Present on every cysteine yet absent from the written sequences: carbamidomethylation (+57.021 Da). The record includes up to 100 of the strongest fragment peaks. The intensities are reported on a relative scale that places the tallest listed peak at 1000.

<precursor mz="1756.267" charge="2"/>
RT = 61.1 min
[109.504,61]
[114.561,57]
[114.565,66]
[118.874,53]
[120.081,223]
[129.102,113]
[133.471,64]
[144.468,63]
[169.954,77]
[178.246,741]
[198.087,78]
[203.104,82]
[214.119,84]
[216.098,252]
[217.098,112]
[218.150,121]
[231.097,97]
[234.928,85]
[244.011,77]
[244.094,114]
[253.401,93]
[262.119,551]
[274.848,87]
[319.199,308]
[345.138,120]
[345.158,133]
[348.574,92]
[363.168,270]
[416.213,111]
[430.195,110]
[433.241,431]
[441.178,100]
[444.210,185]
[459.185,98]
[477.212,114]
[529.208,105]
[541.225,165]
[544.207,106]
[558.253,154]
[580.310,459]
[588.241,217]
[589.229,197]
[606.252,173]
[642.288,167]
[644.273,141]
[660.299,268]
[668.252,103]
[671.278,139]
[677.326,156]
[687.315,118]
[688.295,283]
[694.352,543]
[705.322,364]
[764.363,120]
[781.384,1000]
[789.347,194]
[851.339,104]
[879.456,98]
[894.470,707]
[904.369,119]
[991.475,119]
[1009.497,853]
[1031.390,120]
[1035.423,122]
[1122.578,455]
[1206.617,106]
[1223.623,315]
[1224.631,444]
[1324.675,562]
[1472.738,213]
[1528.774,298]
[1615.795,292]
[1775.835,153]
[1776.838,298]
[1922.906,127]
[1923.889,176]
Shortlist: {"FNTENVTDMGSMFNFCSGFTTLDLSNFNTAK selected as M+1": "fairly high"}
Modified residues: only the fixed ones; Formula: C152H224N38O52S3; Matched intensity: 73%; Bond coverage: 19 of 30; Observed mass: 3510.519 Da (M+1 peak); Residues whose order the peaks leave open: F1-N2, E4-N5, T7-N14, G18-F19, A30-K31
Fragment assignments:
* 781.384 = y7+
* 1009.497 = y9+
* 894.470 = y8+
* 1324.675 = y12+
* 262.119 = b2+
* 694.352 = y6+
* 580.310 = y5+
* 1122.578 = y10+
* 1224.631 = y11+ 13C
* 433.241 = y4+
* 705.322 = b6+
* 1223.623 = y11+
* 319.199 = y3+
* 1776.838 = y16+ 13C
* 1528.774 = y14+
* 1615.795 = y15+
* 688.295 = b6-NH3+
* 363.168 = b3+
* 216.098 = NT internal
* 120.081 = imm. F
* 588.241 = b5-H2O+
* 589.229 = b5-NH3+
* 789.347 = b7-NH3+
* 444.210 = TENV internal
* 606.252 = b5+
* 677.326 = y6-NH3+
* 1775.835 = y16+
* 345.158 = b3-H2O+
* 1922.906 = y17+
* 218.150 = y2+
* 764.363 = y7-NH3+
* 904.369 = b8-NH3+
* 687.315 = b6-H2O+
* 244.094 = EN internal
* 477.212 = NFNT internal
* 129.102 = y1-H2O+
* 416.213 = y4-NH3+
* 430.195 = NVTD internal
* 459.185 = NTEN internal
* 231.097 = TE internal
* 214.119 = NV internal
* 203.104 = TT internal
* 198.087 = NT-H2O internal

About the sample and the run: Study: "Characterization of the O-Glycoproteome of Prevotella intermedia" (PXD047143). The specimen is from Prevotella intermedia ATCC 25611 = DSM 20706. The enzyme used for digestion was trypsin. The mass spectrometer was Orbitrap Fusion Lumos.